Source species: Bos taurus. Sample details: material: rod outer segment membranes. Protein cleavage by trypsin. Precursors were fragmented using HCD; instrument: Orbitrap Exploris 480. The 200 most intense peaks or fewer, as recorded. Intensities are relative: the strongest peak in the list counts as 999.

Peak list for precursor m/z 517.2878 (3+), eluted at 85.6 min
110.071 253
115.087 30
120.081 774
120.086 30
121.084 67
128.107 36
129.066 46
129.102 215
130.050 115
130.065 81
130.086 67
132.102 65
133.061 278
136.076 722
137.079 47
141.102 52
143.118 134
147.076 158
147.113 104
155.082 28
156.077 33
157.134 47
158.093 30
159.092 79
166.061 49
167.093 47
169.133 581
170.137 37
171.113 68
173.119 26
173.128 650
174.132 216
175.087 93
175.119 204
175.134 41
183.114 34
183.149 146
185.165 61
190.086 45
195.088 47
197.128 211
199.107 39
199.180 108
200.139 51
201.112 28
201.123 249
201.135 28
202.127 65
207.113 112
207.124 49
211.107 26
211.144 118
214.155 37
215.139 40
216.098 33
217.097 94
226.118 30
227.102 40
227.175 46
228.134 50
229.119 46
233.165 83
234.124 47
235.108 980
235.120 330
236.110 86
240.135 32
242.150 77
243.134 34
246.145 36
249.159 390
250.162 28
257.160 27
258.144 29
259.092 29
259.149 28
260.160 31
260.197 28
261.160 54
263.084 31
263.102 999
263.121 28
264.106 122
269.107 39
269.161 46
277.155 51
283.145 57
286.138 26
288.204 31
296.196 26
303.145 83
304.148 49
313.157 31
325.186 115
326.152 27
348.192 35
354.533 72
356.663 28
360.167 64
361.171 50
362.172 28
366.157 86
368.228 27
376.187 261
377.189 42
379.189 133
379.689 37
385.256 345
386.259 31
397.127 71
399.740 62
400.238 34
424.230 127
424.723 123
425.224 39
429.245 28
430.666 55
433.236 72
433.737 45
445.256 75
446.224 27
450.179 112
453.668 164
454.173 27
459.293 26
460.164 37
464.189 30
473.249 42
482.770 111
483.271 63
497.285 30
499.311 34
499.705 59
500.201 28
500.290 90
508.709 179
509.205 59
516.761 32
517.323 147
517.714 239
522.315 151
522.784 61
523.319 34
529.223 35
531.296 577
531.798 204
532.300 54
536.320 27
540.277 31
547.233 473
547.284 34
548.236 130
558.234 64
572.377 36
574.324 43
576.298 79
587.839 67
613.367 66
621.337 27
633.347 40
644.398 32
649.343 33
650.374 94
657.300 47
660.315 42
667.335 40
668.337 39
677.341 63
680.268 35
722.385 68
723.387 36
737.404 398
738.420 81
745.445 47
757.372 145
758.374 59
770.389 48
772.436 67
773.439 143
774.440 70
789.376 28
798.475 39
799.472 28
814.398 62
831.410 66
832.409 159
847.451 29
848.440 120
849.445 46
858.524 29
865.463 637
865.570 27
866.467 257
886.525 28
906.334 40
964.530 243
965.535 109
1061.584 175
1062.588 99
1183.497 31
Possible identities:
* DFLIPVQSQHPIR, 99%
Modifications: none; Molecular formula: C71H112N20O19; Monoisotopic mass: 1548.8413 Da; Share of listed intensity explained: 49%; Cleavages seen: 11 of 12; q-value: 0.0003; Termini: one end was not made by the enzyme; Order not shown by the fragments: D1-F2
Interpreted peaks:
  110.071 immonium H
  120.081 immonium F
  121.084 immonium F isotope
  158.093 y_1-17
  169.133 internal-PV-28
  170.137 internal-PV-28 isotope
  175.119 y_1
  183.149 internal-IP-28
  197.128 internal-PV
  199.180 internal-LI-28
  200.139 internal-VQ-28
  207.124 internal-HP-28
  211.144 internal-IP
  216.098 internal-QS
  227.175 internal-LI
  228.134 internal-VQ
  233.165 internal-FL-28
  235.108 a_2
  235.120 internal-HP
  236.110 a_2 isotope
  261.160 internal-FL
  263.102 b_2
  264.106 b_2 isotope
  288.204 y_2
  325.186 internal-PVQ
  348.192 a_3
  368.228 y_3-17
  376.187 b_3
  377.189 b_3 isotope
  385.256 y_3
  386.259 y_3 isotope
  424.230 y_7-18^2
  424.723 y_7-17^2
  425.224 y_7-17^2 isotope
  433.236 y_7^2
  433.737 y_7^2 isotope
  482.770 y_8^2
  483.271 y_8^2 isotope
  522.315 y_4
  522.784 y_9-17^2
  523.319 y_4 isotope
  531.296 y_9^2
  531.798 y_9^2 isotope
  532.300 y_9^2 2nd isotope
  540.277 internal-PVQSQ
  587.839 y_10^2
  633.347 y_5-17
  650.374 y_5
  677.341 internal-PVQSQH
  737.404 y_6
  847.451 y_7-18
  848.440 y_7-17
  849.445 y_7-17 isotope
  865.463 y_7
  866.467 y_7 isotope
  964.530 y_8
  965.535 y_8 isotope
  1061.584 y_9
  1062.588 y_9 isotope